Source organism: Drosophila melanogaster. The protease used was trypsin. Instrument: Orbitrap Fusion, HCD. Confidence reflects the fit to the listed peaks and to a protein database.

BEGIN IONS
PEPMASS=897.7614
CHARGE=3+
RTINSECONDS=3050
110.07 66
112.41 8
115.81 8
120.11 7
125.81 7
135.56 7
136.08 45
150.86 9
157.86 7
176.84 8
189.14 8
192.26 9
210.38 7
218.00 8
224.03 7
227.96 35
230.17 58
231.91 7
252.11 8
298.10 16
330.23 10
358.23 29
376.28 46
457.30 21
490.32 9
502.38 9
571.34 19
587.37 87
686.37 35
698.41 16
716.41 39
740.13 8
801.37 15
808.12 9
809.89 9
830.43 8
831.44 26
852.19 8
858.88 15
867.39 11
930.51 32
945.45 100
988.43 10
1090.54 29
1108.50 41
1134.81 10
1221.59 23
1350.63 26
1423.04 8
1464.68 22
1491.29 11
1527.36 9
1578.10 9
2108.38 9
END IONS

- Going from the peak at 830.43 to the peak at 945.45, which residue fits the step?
  Observed 115.02, residue mass 115.03, matched to aspartate (D).

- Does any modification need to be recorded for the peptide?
  Yes. Modification(s): a TMT 6/10/11-plex tag on the N-terminus, carbamidomethylation on C13 and a TMT 6/10/11-plex tag on K19.

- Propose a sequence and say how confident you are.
  [TMT6plex]-QVNDGSDYLENHC[Carbamidomethyl]VDEPNK[TMT6plex] [0.99]

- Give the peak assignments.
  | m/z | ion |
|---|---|
| 110.07 | imm H |
| 136.08 | imm Y |
| 230.17 | cleaved tag |
| 252.11 | int(NH) |
| 298.10 | int(HC[Carbamidomethyl]) |
| 330.23 | a1+ |
| 358.23 | b1+ |
| 376.28 | y1+ |
| 457.30 | b2+ |
| 490.32 | y2+ |
| 571.34 | b3+ |
| 587.37 | y3+ |
| 686.37 | b4+ |
| 698.41 | y4-H2O+ |
| 716.41 | y4+ |
| 801.37 | b12++ |
| 830.43 | b6+ |
| 831.44 | y5+ |
| 930.51 | y6+ |
| 945.45 | b7+ |
| 988.43 | b15++ |
| 1090.54 | y7+ |
| 1108.50 | b8+ |
| 1221.59 | b9+ |
| 1350.63 | b10+ |
| 1464.68 | b11+ |

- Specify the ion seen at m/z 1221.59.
  The signal at m/z 1221.59 is annotated b9+: the first 9 residues (QVNDGSDYL), charge 1+.

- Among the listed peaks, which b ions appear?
  b1, b2, b3, b4, b6, b7, b8, b9, b10, b11, b12 and b15.

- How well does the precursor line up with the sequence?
  Against the calculated m/z of 897.7622, the error is -0.9 ppm.